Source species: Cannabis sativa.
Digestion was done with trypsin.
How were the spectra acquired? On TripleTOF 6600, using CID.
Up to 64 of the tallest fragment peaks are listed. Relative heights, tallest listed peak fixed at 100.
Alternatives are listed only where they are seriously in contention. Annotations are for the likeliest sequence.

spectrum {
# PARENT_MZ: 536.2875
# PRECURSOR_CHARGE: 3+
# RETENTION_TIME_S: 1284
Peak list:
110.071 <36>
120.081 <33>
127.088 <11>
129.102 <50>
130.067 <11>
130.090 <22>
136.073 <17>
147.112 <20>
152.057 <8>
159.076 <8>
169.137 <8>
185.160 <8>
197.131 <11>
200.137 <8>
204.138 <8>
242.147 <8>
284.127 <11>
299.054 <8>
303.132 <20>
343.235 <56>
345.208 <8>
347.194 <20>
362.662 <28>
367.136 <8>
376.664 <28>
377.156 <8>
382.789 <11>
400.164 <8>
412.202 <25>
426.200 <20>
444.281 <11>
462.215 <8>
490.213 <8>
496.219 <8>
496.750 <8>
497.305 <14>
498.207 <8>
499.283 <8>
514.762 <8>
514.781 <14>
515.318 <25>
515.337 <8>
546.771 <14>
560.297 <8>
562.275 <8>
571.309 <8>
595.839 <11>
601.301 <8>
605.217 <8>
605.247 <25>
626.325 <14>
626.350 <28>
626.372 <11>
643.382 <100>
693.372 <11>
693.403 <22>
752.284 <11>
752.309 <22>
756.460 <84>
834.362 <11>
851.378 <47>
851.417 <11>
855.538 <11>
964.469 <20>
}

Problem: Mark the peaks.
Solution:
147.112,y1+
343.235,y3+
444.281,y4+
515.318,y5+
643.382,y6+
756.460,y7+
855.538,y8+
490.213,b4+
605.247,b5+
752.309,b6+
376.664,b6++
851.378,b7+
426.200,b7++
964.469,b8+
546.771,b9++
129.102,y1-H2O+
497.305,y5-H2O+
626.350,y6-NH3+
834.362,b7-NH3+
197.131,int PV
367.136,int NHD
400.164,int HDF
110.071,Imm-H
120.081,Imm-F

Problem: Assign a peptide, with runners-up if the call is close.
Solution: THNHDFVIQATPVK (high, 99%)

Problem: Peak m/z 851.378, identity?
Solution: At m/z 851.378 the ion is b7+, which denotes the first 7 residues (THNHDFV), charge 1+.

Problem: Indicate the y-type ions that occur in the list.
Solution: y1, y3, y4, y5, y6, y7 and y8.

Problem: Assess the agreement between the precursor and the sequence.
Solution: Theory gives m/z 536.2827; the error is then +8.9 ppm.

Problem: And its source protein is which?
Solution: Laccase (LOC115706969, A0A803NU65), residues 33 to 46; the same sequence is also encoded elsewhere (other genes: 1).